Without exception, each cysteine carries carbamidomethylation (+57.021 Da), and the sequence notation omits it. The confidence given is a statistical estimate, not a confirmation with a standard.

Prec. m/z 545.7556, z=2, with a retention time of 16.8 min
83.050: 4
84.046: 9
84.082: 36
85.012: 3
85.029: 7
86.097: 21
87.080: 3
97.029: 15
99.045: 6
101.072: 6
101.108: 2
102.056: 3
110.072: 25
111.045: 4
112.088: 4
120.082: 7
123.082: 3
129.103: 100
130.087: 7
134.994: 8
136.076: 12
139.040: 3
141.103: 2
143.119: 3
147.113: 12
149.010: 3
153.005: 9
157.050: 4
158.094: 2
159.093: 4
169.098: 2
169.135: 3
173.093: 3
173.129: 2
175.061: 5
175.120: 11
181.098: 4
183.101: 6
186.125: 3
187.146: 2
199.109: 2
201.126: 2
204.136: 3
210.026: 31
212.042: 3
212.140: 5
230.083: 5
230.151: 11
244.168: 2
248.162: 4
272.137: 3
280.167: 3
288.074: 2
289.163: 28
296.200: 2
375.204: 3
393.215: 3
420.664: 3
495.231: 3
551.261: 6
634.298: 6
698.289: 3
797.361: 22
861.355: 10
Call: TKYM[+15.9949]FDNR 99%
Mods: oxidation on M4 | Theoretical neutral mass: 1089.4913 Da | Precursor mass error: +4.9 ppm | Share of listed intensity explained: 33% | Bond coverage: 6 of 7 | Protein match: Nitrite oxidoreductase subunit A (narG, Q1PZD8) | Residues: 157-164 | Measured neutral mass: 1089.497 Da
Matched peaks: 84.082 [immonium K-17] | 101.108 [immonium K] | 112.088 [immonium R-17] | 120.082 [immonium F] | 136.076 [immonium Y] | 158.094 [y1-17] | 175.120 [y1] | 212.140 [b2-18] | 230.151 [b2] | 272.137 [y2-17] | 289.163 [y2] | 375.204 [b3-18] | 393.215 [b3] | 495.231 [y7^2+] | 551.261 [y4] | 634.298 [y5-64] | 698.289 [y5] | 797.361 [y6-64] | 861.355 [y6]

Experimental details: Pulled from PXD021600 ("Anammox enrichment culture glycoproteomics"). Species listed for the study: Candidatus Kuenenia stuttgartensis and Candidatus Brocadia sapporoensis. Experimental condition: material: enrichment culture biomass. Digestion was done with trypsin. Which instrument and fragmentation? Q Exactive and HCD.